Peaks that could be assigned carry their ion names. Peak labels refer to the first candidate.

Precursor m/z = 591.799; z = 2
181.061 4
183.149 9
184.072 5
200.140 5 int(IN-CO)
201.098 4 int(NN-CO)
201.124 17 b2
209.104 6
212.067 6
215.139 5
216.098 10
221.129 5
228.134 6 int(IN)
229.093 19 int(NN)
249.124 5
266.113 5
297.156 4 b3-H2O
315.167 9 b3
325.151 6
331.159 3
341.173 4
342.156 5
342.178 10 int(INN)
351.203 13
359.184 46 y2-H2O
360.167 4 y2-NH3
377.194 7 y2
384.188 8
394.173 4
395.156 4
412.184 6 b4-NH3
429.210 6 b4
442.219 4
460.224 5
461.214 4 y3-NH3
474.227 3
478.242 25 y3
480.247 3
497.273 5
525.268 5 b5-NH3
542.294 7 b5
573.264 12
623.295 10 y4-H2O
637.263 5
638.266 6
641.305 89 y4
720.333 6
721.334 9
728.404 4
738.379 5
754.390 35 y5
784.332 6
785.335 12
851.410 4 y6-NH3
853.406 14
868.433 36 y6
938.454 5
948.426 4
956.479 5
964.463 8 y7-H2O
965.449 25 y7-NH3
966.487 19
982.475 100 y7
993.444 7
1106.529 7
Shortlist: {"SINNLYTW(ox)R": "favoured"}
Neutral mass: 1181.583 Da

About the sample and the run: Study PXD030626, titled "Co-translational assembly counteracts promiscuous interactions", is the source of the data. This one is from Saccharomyces cerevisiae. Proteolytic enzyme: trypsin. Spectra from Orbitrap Fusion Lumos. The peak lists were processed by MaxQuant, which moves fragments of known charge to their 1+ m/z.